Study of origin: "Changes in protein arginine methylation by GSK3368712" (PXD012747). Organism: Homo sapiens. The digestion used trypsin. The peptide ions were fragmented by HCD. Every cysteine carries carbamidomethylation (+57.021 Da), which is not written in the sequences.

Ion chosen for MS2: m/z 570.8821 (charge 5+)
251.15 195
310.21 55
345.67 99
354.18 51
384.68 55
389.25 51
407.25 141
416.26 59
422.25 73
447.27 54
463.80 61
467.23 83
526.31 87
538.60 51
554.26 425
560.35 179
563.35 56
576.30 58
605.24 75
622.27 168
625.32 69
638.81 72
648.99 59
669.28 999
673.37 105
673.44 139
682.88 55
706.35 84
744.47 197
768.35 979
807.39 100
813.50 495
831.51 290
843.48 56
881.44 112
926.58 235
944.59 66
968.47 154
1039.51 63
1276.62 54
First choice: GAHNGQGLGNAFLSHISACDGIFHLTR, 90%
Modifications: only the fixed ones; Molecular formula: C123H188N40O37S; Calculated mass: 2849.3780 Da; Mass error: -1.4 ppm; Explained intensity: 22%; Bond coverage: 9 of 26; Taxon: Homo sapiens; Precursor neutral mass: 2849.374 Da; Order taken from the database: G1-G7, L8-N10, S14-I16, S17-D20, G21-F23, L25-R27
What each peak is: y3+ = 389.25 | y7++ = 422.25 | y4+ = 526.31 | y14+++ = 538.60 | b12-NH3++ = 554.26 | y15+++ = 576.30 | b7-NH3+ = 605.24 | b7+ = 622.27 | y16+++ = 625.32 | y11++ = 638.81 | y17+++ = 648.99 | y14++ = 807.39 | y7+ = 843.48 | y11+ = 1276.62
Looks chimeric with: LHPVILASIVDSYER, 3+, precursor 571.32. Ions: b2+ = 251.15 | b4+ = 447.27 | y3+ = 467.23 | b5+ = 560.35 | y5+ = 669.28 | b6+ = 673.44 | b7+ = 744.47 | y6+ = 768.35 | b8+ = 831.51 | b9+ = 944.59 | y8+ = 968.47 | y9+ = 1039.51